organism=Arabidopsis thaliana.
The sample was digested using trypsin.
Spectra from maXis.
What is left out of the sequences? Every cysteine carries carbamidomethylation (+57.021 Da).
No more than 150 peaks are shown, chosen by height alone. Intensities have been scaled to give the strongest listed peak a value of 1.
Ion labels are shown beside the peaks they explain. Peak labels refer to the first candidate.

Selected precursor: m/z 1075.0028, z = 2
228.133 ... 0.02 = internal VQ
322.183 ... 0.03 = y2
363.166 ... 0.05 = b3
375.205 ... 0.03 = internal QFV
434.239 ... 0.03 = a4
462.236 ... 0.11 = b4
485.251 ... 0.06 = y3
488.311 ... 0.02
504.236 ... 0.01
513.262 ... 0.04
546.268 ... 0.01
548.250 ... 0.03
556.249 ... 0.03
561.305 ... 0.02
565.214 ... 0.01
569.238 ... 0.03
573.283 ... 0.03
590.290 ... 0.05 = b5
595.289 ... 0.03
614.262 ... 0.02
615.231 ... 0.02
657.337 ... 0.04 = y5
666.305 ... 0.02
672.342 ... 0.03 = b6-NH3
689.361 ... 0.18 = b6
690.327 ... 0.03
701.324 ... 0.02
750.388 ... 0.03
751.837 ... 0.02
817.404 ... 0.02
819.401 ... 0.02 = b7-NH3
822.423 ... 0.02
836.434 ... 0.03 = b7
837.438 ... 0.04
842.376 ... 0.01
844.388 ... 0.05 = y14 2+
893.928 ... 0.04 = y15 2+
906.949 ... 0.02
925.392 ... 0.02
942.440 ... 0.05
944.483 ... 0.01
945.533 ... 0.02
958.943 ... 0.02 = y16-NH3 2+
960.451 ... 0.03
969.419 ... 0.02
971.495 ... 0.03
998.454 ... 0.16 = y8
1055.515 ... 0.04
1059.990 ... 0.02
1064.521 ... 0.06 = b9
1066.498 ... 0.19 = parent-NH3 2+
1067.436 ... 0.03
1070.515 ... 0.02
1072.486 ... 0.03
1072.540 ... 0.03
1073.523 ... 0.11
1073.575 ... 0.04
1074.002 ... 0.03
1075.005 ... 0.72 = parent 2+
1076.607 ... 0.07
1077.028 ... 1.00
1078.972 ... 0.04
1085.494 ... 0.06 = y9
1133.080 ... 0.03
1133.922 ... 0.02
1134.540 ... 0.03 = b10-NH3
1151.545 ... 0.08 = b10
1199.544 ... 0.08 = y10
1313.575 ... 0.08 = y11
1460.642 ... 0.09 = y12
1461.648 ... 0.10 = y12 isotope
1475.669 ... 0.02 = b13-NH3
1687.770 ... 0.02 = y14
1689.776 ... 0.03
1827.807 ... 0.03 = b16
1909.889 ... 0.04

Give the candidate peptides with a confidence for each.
{"SQFVQVFNNSPDETAYFR": "confident, 99%"}

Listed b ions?
b3, b4, b5, b6, b7, b9, b10 and b16.

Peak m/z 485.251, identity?
The peak at m/z 485.251 is the ion y3, which here means the last 3 residues (YFR), charge 1+.